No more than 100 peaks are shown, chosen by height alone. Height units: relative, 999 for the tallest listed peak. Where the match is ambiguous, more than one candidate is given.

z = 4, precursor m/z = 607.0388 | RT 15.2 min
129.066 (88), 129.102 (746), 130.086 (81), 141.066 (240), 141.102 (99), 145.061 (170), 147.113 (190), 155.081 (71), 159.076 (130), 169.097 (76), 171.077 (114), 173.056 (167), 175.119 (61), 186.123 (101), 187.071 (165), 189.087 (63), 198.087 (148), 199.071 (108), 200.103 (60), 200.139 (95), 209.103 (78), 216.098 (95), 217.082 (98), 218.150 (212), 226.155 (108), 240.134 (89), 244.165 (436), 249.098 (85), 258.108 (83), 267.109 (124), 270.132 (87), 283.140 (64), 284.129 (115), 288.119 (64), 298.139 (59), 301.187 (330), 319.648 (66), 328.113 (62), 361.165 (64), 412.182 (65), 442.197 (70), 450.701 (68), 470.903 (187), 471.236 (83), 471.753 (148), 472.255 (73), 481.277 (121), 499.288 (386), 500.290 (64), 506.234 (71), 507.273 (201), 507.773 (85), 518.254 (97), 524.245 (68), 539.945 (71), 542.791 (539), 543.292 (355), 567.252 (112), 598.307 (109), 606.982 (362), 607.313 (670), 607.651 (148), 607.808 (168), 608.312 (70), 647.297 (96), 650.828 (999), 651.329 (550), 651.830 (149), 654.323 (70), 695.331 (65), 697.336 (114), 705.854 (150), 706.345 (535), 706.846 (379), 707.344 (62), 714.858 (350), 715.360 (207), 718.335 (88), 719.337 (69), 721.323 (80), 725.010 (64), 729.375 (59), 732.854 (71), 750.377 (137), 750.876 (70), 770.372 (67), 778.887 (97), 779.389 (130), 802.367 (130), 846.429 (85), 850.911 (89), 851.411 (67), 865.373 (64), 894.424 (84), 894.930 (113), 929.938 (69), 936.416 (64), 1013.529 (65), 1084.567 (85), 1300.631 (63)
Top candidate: (carb)-EKEHASGSGAQSEAAGRTEPTGPK
Confidence: firm
Modifications: carbamylation on the N-terminus
Formula: C97H157N33O40
Calculated mass: 2424.1266 Da
Mass error: -0.2 ppm
Explained intensity: 69%
Backbone bonds with an ion: 16 of 23
From protein: Nuclear mitotic apparatus protein 1 (NUMA1, Q14980)
Organism: Homo sapiens
Neutral mass: 2424.126 Da
Stretches of unproven order: K2-H4, G7-S8, S12-E13, G16-R17, T18-E19, P20-T21
Assignments: int GA (129.07); y1-H2O (129.10); y1-NH3 (130.09); int AS-H2O (141.07); a1 (145.06); y1 (147.11); int GP (155.08); int AS (159.08); b1 (173.06); int SE-CO (189.09); int QS-H2O (198.09); int SE-H2O (199.07); int AQ (200.10); int HA (209.10); int QS (216.10); int SE (217.08); y2-H2O (226.16); y2 (244.17); int EH-H2O (249.10); int EH (267.11); b2-H2O (283.14); b4^2 (284.13); int SEA (288.12); y3 (301.19); b5^2 (319.65); b3-H2O (412.18); y9^2 (471.75); y9^2 13C (472.26); y5-H2O (481.28); y5 (499.29); y5 13C (500.29); y10^2 (507.27); y10^2 13C (507.77); y11^2 (542.79); y11^2 13C (543.29); b4 (567.25); y12-H2O^2 (598.31); y13^2 (650.83); y13^2 13C (651.33); y13^2 13C2 (651.83); y14-H2O^2 (705.85); y14-NH3^2 (706.35); y14-NH3^2 13C (706.85); y14-NH3^2 13C2 (707.34); y14^2 (714.86); y14^2 13C (715.36); y7 (729.38); y15^2 (750.38); y15^2 13C (750.88); y16-NH3^2 (770.37); y16^2 (778.89); y16^2 13C (779.39); y18^2 (850.91); y18^2 13C (851.41); y19^2 (894.42); y19^2 13C (894.93); y10 (1013.53); y11 (1084.57)

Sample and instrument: Origin (species): Homo sapiens. Sample conditions: clinical group: histologically normal; time: fetal; material: testis; extract: basic reversed-phase peptide fractionation; method: basic reversed-phase fractionation, LTQ Orbitrap Elite; fraction: 13. Proteins were cut into peptides with trypsin. Fragmentation mode: HCD.